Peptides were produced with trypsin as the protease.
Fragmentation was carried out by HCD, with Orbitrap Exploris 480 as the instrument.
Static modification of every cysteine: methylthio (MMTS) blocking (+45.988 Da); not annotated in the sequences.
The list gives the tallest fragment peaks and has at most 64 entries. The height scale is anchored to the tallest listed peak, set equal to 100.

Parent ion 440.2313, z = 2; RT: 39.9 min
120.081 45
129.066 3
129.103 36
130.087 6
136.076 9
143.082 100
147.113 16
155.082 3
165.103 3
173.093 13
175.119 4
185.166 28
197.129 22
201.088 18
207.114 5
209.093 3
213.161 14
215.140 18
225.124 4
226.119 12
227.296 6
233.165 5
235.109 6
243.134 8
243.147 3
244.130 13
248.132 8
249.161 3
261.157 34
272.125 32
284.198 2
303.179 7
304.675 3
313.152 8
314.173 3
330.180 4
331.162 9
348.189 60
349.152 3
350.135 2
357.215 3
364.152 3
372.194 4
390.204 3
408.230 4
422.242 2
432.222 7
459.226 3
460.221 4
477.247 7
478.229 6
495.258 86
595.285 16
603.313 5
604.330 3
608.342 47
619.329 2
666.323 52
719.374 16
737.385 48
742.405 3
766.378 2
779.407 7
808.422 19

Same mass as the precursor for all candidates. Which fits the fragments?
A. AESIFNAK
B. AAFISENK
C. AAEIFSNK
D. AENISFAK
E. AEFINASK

Option: C; peptide: AAEIFSNK. The number of matched b and y ions is 3 for A, 6 for B, 11 for C, 3 for D and 3 for E.

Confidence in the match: 99%
Ions assigned: 120.081 imm. F, 129.103 y1-H2O, 130.087 y1-NH3, 143.082 b2, 147.113 y1, 173.093 internal-AE-CO, 201.088 internal-AE, 207.114 internal-FS-CO, 215.140 internal-EI-CO, 225.124 internal-EI-H2O, 235.109 internal-FS, 243.134 internal-EI, 243.147 y2-H2O, 244.130 a3, 248.132 y4++, 261.157 y2, 272.125 b3, 304.675 y5++, 314.173 internal-AEI, 330.180 y3-H2O, 331.162 y3-NH3, 348.189 y3, 349.152 internal-FSN, 372.194 internal-EIF-H2O, 390.204 internal-EIF, 477.247 y4-H2O, 478.229 y4-NH3, 495.258 y4, 608.342 y5, 719.374 y6-H2O, 737.385 y6, 808.422 y7